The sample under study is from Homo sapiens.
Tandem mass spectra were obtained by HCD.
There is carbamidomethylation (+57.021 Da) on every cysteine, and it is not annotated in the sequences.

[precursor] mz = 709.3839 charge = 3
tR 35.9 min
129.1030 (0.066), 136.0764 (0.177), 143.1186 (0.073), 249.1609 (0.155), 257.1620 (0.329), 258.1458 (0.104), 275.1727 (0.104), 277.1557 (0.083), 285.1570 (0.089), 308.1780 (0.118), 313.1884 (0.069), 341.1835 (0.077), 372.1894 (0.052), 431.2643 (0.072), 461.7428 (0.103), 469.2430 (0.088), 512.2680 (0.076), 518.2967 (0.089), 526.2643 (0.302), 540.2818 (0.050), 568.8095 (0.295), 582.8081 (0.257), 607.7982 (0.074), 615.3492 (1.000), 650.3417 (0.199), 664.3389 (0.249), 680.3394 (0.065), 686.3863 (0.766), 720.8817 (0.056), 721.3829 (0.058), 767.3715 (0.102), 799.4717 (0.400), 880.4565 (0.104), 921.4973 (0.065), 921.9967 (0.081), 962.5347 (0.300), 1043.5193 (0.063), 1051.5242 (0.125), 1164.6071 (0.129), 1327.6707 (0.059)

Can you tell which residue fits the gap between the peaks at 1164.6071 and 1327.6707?
For a gap of 163.0636, the match is tyrosine (Y), with residue mass 163.0633.

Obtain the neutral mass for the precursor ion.
Taking the proton mass 1.00728 off the m/z and then multiplying by 3 gives 2125.130 Da.

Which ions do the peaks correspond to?
275.1727 [y2 +QK], 431.2643 [y4 +GV], 518.2967 [y5 +S], 615.3492 [y6 +P], 308.1780 [y6++], 686.3863 [y7 +A], 799.4717 [y8 +I], 962.5347 [y9 +Y], 921.4973 [y17++], 285.1570 [b4], 372.1894 [b5 +S], 461.7428 [b10++], 1051.5242 [b11 +E], 526.2643 [b11++], 1164.6071 [b12 +I], 582.8081 [b12++], 1327.6707 [b13 +Y], 664.3389 [b13++], 720.8817 [b14++ +I], 129.1030 [y1-H2O], 257.1620 [y2-H2O], 258.1458 [y2-NH3], 249.1609 [internal IY-CO], 277.1557 [internal IY], 341.1835 [internal PSGV], 469.2430 [internal PSGVQ], 136.0764 [imm Y], 721.3829 [b14++ M+1], 921.9967 [y17++ M+1]

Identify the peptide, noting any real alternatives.
GGGISLKHGDEIYIAPSGVQK
Reliability: very strong

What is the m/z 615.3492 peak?
m/z 615.3492 is y6: the last 6 residues (PSGVQK), charge 1+.

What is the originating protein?
Methylthioribulose-1-phosphate dehydratase (APIP, Q96GX9), residues 45 to 65.